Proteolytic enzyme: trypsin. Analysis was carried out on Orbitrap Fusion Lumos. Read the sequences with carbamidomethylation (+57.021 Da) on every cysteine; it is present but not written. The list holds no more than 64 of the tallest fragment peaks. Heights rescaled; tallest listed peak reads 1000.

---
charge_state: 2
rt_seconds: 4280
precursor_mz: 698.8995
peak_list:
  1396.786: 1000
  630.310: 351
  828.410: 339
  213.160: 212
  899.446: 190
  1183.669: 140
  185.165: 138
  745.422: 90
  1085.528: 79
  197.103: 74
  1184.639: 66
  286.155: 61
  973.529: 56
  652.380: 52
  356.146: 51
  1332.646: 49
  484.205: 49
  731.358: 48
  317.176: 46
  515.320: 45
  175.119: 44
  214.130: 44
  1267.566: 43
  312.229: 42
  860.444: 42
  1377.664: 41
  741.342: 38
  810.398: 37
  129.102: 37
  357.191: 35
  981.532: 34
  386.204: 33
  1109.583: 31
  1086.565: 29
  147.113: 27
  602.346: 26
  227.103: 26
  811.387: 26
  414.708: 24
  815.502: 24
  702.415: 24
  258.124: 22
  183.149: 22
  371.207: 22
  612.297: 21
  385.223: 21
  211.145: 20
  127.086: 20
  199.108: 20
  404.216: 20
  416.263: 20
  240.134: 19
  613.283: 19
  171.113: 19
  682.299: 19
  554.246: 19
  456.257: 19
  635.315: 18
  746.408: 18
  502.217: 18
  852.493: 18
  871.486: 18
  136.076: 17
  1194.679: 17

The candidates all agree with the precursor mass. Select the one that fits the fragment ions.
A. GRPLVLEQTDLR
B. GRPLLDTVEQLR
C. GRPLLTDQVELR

B, that is, GRPLLDTVEQLR. Matched ions (b and y): 5 for A, 11 for B and 6 for C.

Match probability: 99%
Explained peaks: 175.119 y1, 197.103 b2-NH3, 214.130 b2, 416.263 y3, 652.380 b6, 745.422 y6, 852.493 b8, 860.444 y7, 973.529 y8, 981.532 b9, 1109.583 b10, 1183.669 y10, 1396.786 precursor
Probably co-isolated: IVVWAPTPEEQK, charge 2, m/z 698.88; its peaks: 147.113 y1, 213.160 b2, 312.229 b3, 404.216 y3, 630.310 y5, 731.358 y6, 828.410 y7, 899.446 y8, 1085.528 y9